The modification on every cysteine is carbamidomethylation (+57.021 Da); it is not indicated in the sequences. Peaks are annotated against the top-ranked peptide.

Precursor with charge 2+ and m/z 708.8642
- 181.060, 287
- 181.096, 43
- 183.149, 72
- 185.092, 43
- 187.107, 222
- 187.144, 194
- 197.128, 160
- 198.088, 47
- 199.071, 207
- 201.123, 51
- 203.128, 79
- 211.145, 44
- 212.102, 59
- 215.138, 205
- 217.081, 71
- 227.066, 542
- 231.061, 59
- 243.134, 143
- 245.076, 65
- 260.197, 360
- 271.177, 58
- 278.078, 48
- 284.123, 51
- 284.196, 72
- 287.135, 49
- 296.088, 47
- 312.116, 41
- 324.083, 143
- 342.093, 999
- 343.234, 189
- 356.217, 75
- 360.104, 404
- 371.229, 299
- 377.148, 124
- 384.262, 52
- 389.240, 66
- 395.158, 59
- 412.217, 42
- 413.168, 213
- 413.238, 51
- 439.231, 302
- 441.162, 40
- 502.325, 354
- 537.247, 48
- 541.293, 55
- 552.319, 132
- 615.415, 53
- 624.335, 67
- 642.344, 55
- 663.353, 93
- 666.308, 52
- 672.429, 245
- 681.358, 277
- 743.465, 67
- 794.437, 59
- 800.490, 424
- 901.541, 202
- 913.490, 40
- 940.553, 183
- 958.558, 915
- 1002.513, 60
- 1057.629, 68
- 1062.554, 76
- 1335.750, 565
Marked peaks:
260.197 y2 +IK
389.240 y3 +E
502.325 y4 +L
615.415 y5 +L
672.429 y6 +G
743.465 y7 +A
800.490 y8 +G
901.541 y9 +T
958.558 y10 +G
1057.629 y11 +V
245.076 b2 +ED
360.104 b3 +D
371.229 y3-H2O
940.553 y10-H2O
227.066 b2-H2O
342.093 b3-H2O
441.162 b4-H2O
217.081 a2
215.138 int(LE-CO)
231.061 int(DD)
243.134 int(LE)
284.196 int(GLL)
287.135 int(GTGA)
356.217 int(LLE)
413.238 int(GLLE)
Call: EDDVGTGAGLLEIK [firm]
Formula: C60H101N15O24
Calculated mass: 1415.7144 Da
Precursor mass error: -0.4 ppm
Cleavages seen: 11 of 13
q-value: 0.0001
Taxon: Homo sapiens

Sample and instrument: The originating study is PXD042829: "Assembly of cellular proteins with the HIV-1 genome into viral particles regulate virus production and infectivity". The sample was prepared from Homo sapiens. Experimental condition: strain: SupT1; material: Flag immunoprecipitate from cell lysate. enzyme=trypsin. The data come from Q Exactive. Where isotope peaks gave a fragment's charge, it was converted to its singly charged m/z.